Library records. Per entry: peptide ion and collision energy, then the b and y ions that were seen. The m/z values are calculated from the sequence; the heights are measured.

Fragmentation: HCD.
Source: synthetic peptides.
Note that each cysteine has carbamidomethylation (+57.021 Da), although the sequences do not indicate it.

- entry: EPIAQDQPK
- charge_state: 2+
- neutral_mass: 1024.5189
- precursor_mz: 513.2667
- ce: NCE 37
m/z (Th) & relative abundance & annotation \\
147.113 & 8 & y1 \\
227.103 & 3 & b2 \\
244.166 & 76 & y2 \\
372.224 & 10 & y3 \\
448.745 & 4 & y8++ \\
487.251 & 33 & y4 \\
615.310 & 32 & y5 \\
686.347 & 100 & y6 \\
799.431 & 29 & y7 \\
896.484 & 1 & y8 \\

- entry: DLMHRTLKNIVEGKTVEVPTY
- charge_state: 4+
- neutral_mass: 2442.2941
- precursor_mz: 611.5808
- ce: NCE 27
m/z (Th) & relative abundance & annotation \\
182.081 & 51 & y1 \\
229.118 & 8 & b2 \\
283.129 & 6 & y2 \\
377.687 & 1 & b6++ \\
380.182 & 16 & y3 \\
498.276 & 3 & b8++ \\
545.971 & 1 & b14+++ \\
555.298 & 4 & b9++ \\
579.654 & 1 & b15+++ \\
611.840 & 100 & b10++ \\
612.677 & 2 & b16+++ \\
649.702 & 3 & y17+++ \\
655.691 & 13 & b17+++ \\
661.374 & 6 & b11++ \\
688.714 & 54 & b18+++ \\
721.065 & 10 & b19+++ \\
725.895 & 7 & b12++ \\
754.406 & 5 & b13++ \\
754.747 & 22 & b20+++ \\
818.454 & 3 & b14++ \\
918.512 & 3 & b16++ \\
983.033 & 3 & b17++ \\
1032.567 & 7 & b18++ \\

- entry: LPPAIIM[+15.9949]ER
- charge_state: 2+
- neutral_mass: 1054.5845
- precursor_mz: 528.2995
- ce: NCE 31
m/z (Th) & relative abundance & annotation \\
175.119 & 2 & y1 \\
211.144 & 19 & b2 \\
304.162 & 1 & y2 \\
308.197 & 1 & b3 \\
379.234 & 3 & b4 \\
423.231 & 25 & y7++ \\
451.197 & 2 & y3 \\
471.758 & 100 & y8++ \\
492.318 & 1 & b5 \\
564.281 & 6 & y4 \\
677.365 & 7 & y5 \\
748.402 & 8 & y6 \\
845.455 & 91 & y7 \\
942.508 & 3 & y8 \\

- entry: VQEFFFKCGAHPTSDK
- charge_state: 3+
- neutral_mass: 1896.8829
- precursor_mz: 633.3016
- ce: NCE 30
m/z (Th) & relative abundance & annotation \\
147.113 & 23 & y1 \\
228.134 & 53 & b2 \\
342.669 & 5 & y6++ \\
349.172 & 6 & y3 \\
357.177 & 15 & b3 \\
450.219 & 5 & y4 \\
486.714 & 5 & y9++ \\
504.245 & 5 & b4 \\
547.272 & 51 & y5 \\
550.761 & 15 & y10++ \\
624.296 & 28 & y11++ \\
676.316 & 4 & b11++ \\
684.331 & 7 & y6 \\
697.830 & 28 & y12++ \\
771.364 & 44 & y13++ \\
798.382 & 7 & b6 \\
812.390 & 13 & y8 \\
835.885 & 100 & y14++ \\
876.396 & 8 & b15++ \\
899.914 & 16 & y15++ \\
972.420 & 20 & y9 \\
1100.515 & 11 & y10 \\
1247.584 & 5 & y11 \\

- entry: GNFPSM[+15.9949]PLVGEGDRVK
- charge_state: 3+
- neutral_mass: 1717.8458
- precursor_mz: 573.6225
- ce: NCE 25
m/z (Th) & relative abundance & annotation \\
147.113 & 1 & y1 \\
172.072 & 18 & b2 \\
201.645 & 1 & y3++ \\
287.669 & 1 & y5++ \\
319.140 & 8 & b3 \\
352.190 & 1 & y6++ \\
380.701 & 1 & y7++ \\
402.282 & 1 & y3 \\
430.235 & 1 & y8++ \\
535.304 & 5 & y10++ \\
608.821 & 2 & y11++ \\
652.337 & 15 & y12++ \\
700.864 & 100 & y13++ \\
703.373 & 1 & y6 \\
760.395 & 5 & y7 \\
774.398 & 18 & y14++ \\
859.463 & 1 & y8 \\
1069.600 & 3 & y10 \\

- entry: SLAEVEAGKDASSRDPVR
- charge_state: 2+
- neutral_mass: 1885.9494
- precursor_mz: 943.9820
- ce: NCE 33
m/z (Th) & relative abundance & annotation \\
175.119 & 14 & y1 \\
201.123 & 2 & b2 \\
272.160 & 2 & b3 \\
371.240 & 100 & y3 \\
401.203 & 5 & b4 \\
500.271 & 3 & b5 \\
594.310 & 2 & y11++ \\
629.314 & 2 & b6 \\
629.829 & 12 & y12++ \\
729.400 & 2 & y6 \\
743.884 & 13 & y14++ \\
843.924 & 4 & y16++ \\
887.469 & 17 & y8 \\
1000.495 & 15 & b10 \\
1516.724 & 58 & b15 \\
1712.845 & 3 & b17 \\

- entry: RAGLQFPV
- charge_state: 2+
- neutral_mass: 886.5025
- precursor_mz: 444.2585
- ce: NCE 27
m/z (Th) & relative abundance & annotation \\
118.086 & 6 & y1 \\
215.139 & 100 & y2 \\
263.658 & 6 & b5++ \\
337.193 & 2 & b6++ \\
362.207 & 7 & y3 \\
398.251 & 5 & b4 \\
526.310 & 43 & b5 \\
673.378 & 82 & b6 \\
770.431 & 2 & b7 \\

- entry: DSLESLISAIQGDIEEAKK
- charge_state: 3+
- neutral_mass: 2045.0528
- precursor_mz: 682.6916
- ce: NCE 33
m/z (Th) & relative abundance & annotation \\
147.113 & 14 & y1 \\
203.066 & 35 & b2 \\
275.208 & 6 & y2 \\
316.150 & 23 & b3 \\
346.245 & 12 & y3 \\
445.193 & 12 & b4 \\
475.287 & 11 & y4 \\
509.264 & 14 & y9++ \\
565.806 & 13 & y10++ \\
601.325 & 32 & y11++ \\
644.841 & 52 & y12++ \\
701.383 & 59 & y13++ \\
717.414 & 14 & y6 \\
757.925 & 17 & y14++ \\
801.441 & 68 & y15++ \\
832.441 & 10 & y7 \\
865.962 & 43 & y16++ \\
889.463 & 100 & y8 \\
922.504 & 17 & y17++ \\
1017.521 & 81 & y9 \\
1130.605 & 49 & y10 \\
1201.642 & 23 & y11 \\
1288.674 & 66 & y12 \\

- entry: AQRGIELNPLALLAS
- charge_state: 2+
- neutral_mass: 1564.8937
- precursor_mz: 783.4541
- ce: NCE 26
m/z (Th) & relative abundance & annotation \\
106.050 & 1 & y1 \\
177.087 & 2 & y2 \\
200.103 & 1 & b2 \\
290.171 & 4 & y3 \\
356.204 & 1 & b3 \\
403.255 & 3 & y4 \\
441.743 & 2 & b8++ \\
474.292 & 1 & y5 \\
490.270 & 8 & b9++ \\
526.310 & 3 & b5 \\
546.812 & 18 & b10++ \\
582.330 & 100 & b11++ \\
638.872 & 65 & b12++ \\
655.352 & 1 & b6 \\
684.429 & 2 & y7 \\
695.414 & 16 & b13++ \\
730.933 & 6 & b14++ \\
768.436 & 2 & b7 \\
798.472 & 1 & y8 \\
882.479 & 6 & b8 \\
979.532 & 1 & b9 \\
1092.616 & 2 & b10 \\
1163.653 & 8 & b11 \\
1276.737 & 7 & b12 \\
1366.805 & 1 & y13 \\
1389.821 & 1 & b13 \\

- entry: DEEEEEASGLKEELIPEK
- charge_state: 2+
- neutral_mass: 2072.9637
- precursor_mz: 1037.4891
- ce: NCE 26
m/z (Th) & relative abundance & annotation \\
147.113 & 5 & y1 \\
245.077 & 1 & b2 \\
276.155 & 3 & y2 \\
373.208 & 100 & y3 \\
374.119 & 3 & b3 \\
486.292 & 5 & y4 \\
503.162 & 3 & b4 \\
599.376 & 2 & y5 \\
632.205 & 3 & b5 \\
728.419 & 1 & y6 \\
738.305 & 1 & b13++ \\
761.247 & 1 & b6 \\
786.412 & 1 & y14++ \\
794.847 & 1 & b14++ \\
832.284 & 1 & b7 \\
850.933 & 3 & y15++ \\
857.461 & 2 & y7 \\
915.454 & 3 & y16++ \\
919.316 & 1 & b8 \\
976.338 & 1 & b9 \\
979.976 & 3 & y17++ \\
985.556 & 4 & y8 \\
1089.422 & 4 & b10 \\
1098.641 & 1 & y9 \\
1155.662 & 4 & y10 \\
1242.694 & 5 & y11 \\
1313.731 & 3 & y12 \\
1588.686 & 1 & b14 \\
1701.770 & 8 & b15 \\

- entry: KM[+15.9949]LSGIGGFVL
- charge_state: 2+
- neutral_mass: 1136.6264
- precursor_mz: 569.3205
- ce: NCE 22
m/z (Th) & relative abundance & annotation \\
132.102 & 11 & y1 \\
231.170 & 27 & y2 \\
276.138 & 1 & b2 \\
378.239 & 2 & y3 \\
380.705 & 4 & b8++ \\
389.222 & 4 & b3 \\
435.260 & 1 & y4 \\
454.239 & 39 & b9++ \\
476.254 & 2 & b4 \\
492.282 & 4 & y5 \\
503.773 & 56 & b10++ \\
533.275 & 1 & b5 \\
605.366 & 1 & y6 \\
646.359 & 13 & b6 \\
662.387 & 2 & y7 \\
703.381 & 3 & b7 \\
749.419 & 3 & y8 \\
760.402 & 16 & b8 \\
862.503 & 1 & y9 \\
907.471 & 100 & b9 \\
1006.539 & 22 & b10 \\